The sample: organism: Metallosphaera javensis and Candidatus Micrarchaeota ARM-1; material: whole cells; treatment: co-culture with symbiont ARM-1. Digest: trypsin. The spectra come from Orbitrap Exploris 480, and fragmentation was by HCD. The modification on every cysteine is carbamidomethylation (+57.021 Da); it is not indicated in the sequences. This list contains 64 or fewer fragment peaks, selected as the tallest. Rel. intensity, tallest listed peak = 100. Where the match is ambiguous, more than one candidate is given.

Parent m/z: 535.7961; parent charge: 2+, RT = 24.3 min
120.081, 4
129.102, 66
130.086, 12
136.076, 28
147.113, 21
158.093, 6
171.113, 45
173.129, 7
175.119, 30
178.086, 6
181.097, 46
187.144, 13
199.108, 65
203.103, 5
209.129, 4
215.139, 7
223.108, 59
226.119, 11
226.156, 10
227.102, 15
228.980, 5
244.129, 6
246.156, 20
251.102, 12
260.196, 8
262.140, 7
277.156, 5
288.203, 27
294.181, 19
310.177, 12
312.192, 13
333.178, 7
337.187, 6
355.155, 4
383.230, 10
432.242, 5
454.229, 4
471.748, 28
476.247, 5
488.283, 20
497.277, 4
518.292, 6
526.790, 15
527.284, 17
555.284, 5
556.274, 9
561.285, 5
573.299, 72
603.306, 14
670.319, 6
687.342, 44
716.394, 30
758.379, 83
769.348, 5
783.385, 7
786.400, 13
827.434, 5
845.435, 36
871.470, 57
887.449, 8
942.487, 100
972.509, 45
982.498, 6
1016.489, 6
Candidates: {"KPELDAEIR": "confident, 99%"}
PTMs: none
Formula: C46H79N13O16
Observed mass: 1069.578 Da
Peptide ends: one end was not made by the enzyme
Order not shown by the fragments: A6-E7
What each peak is:
y1-NH3+	158.093
y1+	175.119
b2-NH3+	209.129
b2+	226.156
y2+	288.203
b3-H2O+	337.187
y8++	471.748
y4+	488.283
precursor-H2O++	526.790
precursor-NH3++	527.284
y5+	603.306
y6+	716.394
b7+	783.385
y7+	845.435
y8+	942.487